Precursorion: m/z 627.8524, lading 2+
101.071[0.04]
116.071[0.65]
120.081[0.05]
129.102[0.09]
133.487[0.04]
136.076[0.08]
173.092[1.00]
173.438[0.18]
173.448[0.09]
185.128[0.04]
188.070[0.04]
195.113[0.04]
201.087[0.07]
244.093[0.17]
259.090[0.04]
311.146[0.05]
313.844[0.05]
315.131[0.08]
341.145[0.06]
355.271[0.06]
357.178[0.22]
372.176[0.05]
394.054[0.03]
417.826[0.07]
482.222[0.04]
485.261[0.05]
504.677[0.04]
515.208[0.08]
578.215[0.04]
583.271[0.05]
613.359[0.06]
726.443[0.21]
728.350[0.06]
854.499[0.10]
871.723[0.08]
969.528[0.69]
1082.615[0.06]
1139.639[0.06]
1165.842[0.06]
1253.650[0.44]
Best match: KIIEELQDLGP (0.99)
PTMs: none; Elemental formula: C56H95N13O19; Explained intensity: 63%; Backbone bonds with an ion: 7 of 10; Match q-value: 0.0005; Taxon: Homo sapiens
Peak identities: 101.071 is immonium Q; 116.071 is y(1); 173.092 is y(2); 244.093 is internal-QD; 355.271 is b(3); 357.178 is internal-LQD; 372.176 is internal-IEE; 485.261 is b(8)^2; 613.359 is b(5); 726.443 is b(6); 854.499 is b(7); 969.528 is b(8); 1082.615 is b(9); 1139.639 is b(10)

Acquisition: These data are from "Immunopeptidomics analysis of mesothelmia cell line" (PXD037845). The sample was taken from Homo sapiens. Note that the peptides were measured with no protease digestion. MS instrument: Orbitrap Fusion.